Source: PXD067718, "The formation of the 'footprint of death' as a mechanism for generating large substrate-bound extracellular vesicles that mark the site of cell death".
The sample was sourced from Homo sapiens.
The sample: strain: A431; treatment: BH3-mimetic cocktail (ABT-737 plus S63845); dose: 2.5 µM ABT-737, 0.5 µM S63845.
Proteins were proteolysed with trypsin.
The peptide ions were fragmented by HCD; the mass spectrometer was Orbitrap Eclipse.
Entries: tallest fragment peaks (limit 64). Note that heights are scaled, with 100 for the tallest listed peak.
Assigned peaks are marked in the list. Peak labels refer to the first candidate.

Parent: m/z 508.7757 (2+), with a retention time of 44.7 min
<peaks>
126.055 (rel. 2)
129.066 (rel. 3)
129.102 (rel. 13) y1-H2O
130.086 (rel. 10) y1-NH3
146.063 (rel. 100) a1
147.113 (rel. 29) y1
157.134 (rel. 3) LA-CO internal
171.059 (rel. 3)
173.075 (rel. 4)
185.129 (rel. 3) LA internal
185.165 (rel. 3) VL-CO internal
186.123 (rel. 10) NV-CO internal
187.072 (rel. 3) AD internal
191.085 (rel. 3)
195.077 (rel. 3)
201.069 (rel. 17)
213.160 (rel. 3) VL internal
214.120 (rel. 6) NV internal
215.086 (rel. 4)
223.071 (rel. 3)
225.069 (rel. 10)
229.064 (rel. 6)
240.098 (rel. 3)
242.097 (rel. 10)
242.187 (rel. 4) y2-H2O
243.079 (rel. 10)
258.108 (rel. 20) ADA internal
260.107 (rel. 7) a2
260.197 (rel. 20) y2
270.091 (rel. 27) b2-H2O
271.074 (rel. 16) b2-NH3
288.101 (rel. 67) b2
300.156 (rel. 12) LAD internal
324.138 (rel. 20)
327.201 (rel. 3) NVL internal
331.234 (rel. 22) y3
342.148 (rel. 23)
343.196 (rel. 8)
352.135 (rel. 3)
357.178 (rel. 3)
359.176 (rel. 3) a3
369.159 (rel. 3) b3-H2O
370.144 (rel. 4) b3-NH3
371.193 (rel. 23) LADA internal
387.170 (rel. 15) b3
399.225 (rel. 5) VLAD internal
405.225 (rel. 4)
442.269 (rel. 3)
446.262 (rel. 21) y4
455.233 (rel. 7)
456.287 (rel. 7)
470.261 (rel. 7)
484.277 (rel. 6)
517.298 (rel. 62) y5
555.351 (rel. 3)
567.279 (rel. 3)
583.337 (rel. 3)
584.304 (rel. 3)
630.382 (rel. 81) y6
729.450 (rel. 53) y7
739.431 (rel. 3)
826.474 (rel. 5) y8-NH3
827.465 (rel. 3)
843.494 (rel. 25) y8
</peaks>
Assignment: [Delta:H(2)C(2)]-M[Oxidation]NVLADALK, probability 90%
PTMs: an acetaldehyde adduct on the N-terminus and oxidation on M1
Theoretical neutral mass: 1015.5372 Da
Explained intensity: 78%
Bond coverage: 8 of 8
Taxon: Homo sapiens
Precursor neutral mass: 1015.537 Da
Order taken from the database: none